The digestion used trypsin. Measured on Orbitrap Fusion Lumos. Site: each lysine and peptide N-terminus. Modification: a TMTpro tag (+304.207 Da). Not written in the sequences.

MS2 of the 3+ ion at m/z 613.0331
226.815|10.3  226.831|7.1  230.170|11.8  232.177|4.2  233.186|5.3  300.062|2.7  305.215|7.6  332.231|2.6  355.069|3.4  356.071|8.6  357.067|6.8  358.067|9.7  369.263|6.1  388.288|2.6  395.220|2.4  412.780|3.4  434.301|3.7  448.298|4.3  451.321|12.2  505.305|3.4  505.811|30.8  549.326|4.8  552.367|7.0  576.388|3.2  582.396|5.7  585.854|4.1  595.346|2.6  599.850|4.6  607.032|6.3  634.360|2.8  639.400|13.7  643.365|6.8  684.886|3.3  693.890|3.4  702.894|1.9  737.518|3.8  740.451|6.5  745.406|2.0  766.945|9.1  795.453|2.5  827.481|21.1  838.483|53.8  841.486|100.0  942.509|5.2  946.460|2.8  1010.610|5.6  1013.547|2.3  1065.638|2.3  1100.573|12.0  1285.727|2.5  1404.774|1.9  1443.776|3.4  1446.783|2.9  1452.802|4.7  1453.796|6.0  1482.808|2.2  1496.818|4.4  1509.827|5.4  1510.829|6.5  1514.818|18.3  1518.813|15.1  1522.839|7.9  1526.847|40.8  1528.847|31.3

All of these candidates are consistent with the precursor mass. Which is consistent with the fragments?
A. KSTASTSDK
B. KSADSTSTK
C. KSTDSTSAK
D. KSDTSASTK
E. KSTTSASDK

B (KSADSTSTK). Count the b and y ions that match: 7 for A, 19 for B, 7 for C, 12 for D and 7 for E.

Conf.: 99%
Peak identities: 305.215 tag ion | 369.263 b1(2+) | 412.780 b2(2+) | 448.298 b3(2+) | 451.321 y1 | 505.811 b4(2+) | 549.326 b5(2+) | 552.367 y2 | 599.850 b6(2+) | 607.032 precursor-18(3+) | 634.360 b7-18(2+) | 639.400 y3 | 643.365 b7(2+) | 684.886 b8-18(2+) | 693.890 b8(2+) | 737.518 b1 | 740.451 y4 | 827.481 y5 | 942.509 y6 | 1010.610 b4 | 1013.547 y7 | 1100.573 y8 | 1285.727 b7